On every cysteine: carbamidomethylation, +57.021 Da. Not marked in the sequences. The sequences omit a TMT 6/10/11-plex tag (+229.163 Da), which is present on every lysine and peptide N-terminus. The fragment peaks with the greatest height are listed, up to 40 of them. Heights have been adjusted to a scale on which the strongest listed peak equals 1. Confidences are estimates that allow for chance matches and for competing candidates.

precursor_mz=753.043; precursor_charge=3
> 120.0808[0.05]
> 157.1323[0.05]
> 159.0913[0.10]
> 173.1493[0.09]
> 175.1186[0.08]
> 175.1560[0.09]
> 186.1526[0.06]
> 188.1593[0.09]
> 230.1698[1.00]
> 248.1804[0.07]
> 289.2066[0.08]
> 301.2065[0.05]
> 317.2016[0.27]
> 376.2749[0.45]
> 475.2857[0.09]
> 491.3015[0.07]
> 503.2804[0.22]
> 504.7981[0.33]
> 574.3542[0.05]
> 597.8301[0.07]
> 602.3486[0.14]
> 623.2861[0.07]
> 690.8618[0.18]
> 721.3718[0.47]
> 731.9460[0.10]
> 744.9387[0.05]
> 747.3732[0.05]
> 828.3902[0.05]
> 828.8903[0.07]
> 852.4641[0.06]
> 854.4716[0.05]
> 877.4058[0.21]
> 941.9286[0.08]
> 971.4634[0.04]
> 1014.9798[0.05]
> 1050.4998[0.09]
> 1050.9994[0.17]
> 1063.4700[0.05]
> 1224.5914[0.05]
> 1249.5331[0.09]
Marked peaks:
159.0913: immonium W
230.1698: cleaved tag
289.2066: a(1)
317.2016: b(1)
376.2749: y(1)
475.2857: a(2)
491.3015: y(2)
503.2804: b(2)
504.7981: y(4)^2
574.3542: a(3)
597.8301: y(6)^2
602.3486: b(3)
690.8618: y(8)^2
747.3732: parent-17^3
828.3902: y(10)^2
828.8903: y(10)^2 isotope
877.4058: b(5)
1063.4700: b(7)
1249.5331: b(9)
Peptide matches:
#1 SWVCDGEADCKDK, probability 99%
Modified residues: only the fixed ones; Calculated monoisotopic mass: 2256.1123 Da; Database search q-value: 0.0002; Measured neutral mass: 2256.107 Da; Residues the ladder does not order: C4-D5, G6-E7, A8-D9, C10-K11

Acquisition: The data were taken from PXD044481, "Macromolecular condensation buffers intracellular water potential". Species of origin: Mus musculus. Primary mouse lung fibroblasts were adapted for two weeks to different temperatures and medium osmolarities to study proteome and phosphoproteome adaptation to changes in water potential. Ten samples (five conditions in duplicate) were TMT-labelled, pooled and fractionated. Experimental condition: material: primary lung fibroblasts; tmt channels: control, hypoosmotic, hyperosmotic, low temperature, high temperature (duplicates) mixed in one run. The peptides result from digestion with trypsin. Note that the data were acquired on Q Exactive with HCD fragmentation.